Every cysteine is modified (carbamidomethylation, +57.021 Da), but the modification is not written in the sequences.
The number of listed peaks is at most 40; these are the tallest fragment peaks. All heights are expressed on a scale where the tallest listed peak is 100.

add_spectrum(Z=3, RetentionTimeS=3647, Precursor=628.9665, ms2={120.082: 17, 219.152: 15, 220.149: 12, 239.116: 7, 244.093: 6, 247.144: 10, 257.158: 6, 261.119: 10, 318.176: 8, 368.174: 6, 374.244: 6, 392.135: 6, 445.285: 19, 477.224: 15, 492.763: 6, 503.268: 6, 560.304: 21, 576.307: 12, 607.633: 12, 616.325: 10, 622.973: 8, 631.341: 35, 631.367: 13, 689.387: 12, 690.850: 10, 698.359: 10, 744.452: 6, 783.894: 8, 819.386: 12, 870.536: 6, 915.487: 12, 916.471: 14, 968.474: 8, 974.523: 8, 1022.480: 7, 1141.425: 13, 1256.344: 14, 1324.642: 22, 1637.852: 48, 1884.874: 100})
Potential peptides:
* M(ox)PM(ox)LTYDQELADAARK (confidence 90%)
Formula: C79H129N21O28S2; Bonds covered: 7 of 15; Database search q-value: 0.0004; From protein: SCP domain-containing protein (D915_004622, A0A4E0S197); Location: 61-76
Assigned peaks: y3 at 374.244; b3 at 392.135; y4 at 445.285; y9-NH3++ at 492.763; y5 at 560.304; precursor-H2O+++ at 622.973; y6 at 631.341; y12++ at 690.850; b9 at 1141.425

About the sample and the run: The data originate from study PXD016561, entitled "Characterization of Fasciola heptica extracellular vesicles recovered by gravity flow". The sample under study is from Fasciola hepatica. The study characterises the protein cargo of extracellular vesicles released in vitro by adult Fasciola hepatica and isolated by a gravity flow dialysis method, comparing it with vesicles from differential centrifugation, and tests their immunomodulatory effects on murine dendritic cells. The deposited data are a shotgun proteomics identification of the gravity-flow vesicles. The peptides come from proteins digested with trypsin.